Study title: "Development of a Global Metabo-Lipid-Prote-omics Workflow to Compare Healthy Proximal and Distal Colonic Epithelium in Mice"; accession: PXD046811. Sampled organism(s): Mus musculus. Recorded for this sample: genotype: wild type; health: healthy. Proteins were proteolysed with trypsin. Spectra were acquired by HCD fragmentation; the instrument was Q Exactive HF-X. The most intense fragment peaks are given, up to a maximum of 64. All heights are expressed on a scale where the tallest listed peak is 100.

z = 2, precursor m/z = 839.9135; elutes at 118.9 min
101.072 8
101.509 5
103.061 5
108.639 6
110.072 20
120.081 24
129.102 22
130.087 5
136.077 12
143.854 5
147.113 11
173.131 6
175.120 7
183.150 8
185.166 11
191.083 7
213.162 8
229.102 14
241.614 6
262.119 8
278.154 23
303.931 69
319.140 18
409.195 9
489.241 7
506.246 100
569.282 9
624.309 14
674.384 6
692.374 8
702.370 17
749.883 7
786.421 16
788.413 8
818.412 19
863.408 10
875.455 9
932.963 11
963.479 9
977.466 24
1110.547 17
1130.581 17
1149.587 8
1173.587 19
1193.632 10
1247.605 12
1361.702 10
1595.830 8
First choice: [Carbamyl]-FAGLHFFNPVPMMK
Conf.: 85%
Molecular formula: C80H115N19O17S2
Theoretical neutral mass: 1677.8160 Da
Share of listed intensity explained: 56%
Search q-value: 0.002
Protein match: Hydroxyacyl-coenzyme A dehydrogenase, mitochondrial (Hadh, Q61425)
Protein positions: 166-179
Organism: Mus musculus
Observed mass: 1677.812 Da
Stretches of unproven order: F7-N8, P9-V10
Annotation: y1 at 147.113; y2 at 278.154; y3 at 409.195; y4 at 506.246; y6 at 702.370; y8 at 963.479; y9 at 1110.547; y10 at 1247.605; y10++ at 624.309; b1 at 191.083; b2 at 262.119; b3 at 319.140; b5 at 569.282; b8 at 977.466; b8++ at 489.241; b10 at 1173.587; y1-H2O at 129.102; y1-NH3 at 130.087; internal-PM at 229.102; imm. H at 110.072; imm. F at 120.081